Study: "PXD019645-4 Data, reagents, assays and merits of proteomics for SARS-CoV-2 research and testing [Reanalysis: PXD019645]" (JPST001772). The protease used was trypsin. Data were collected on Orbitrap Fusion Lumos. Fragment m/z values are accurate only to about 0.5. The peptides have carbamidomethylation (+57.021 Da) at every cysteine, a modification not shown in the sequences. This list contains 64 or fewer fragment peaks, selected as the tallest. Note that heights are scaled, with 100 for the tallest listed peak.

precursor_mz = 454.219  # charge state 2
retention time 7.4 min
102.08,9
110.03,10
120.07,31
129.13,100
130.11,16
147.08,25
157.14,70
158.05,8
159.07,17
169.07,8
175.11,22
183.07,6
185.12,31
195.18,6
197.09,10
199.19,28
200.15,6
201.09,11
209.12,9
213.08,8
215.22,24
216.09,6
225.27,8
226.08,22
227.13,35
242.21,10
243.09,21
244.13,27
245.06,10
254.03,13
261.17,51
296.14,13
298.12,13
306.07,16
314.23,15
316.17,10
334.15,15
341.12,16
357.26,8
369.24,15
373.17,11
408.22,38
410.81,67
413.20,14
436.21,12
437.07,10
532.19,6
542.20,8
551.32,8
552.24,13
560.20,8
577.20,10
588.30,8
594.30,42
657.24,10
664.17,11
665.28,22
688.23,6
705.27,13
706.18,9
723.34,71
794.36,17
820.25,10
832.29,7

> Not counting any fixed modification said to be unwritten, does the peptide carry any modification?
No, none to report.

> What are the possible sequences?
#1 SPEWFNK (0.99)

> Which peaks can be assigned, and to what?
immonium F = 120.07, y1-18 = 129.13, y1 = 147.08, a2 = 157.14, immonium W = 159.07, b2 = 185.12, y2-18 = 243.09, y2-17 = 244.13, y2 = 261.17, b3-18 = 296.14, b3 = 314.23, y3 = 408.22, y6^2 = 410.81, y4 = 594.30, y5 = 723.34, y6 = 820.25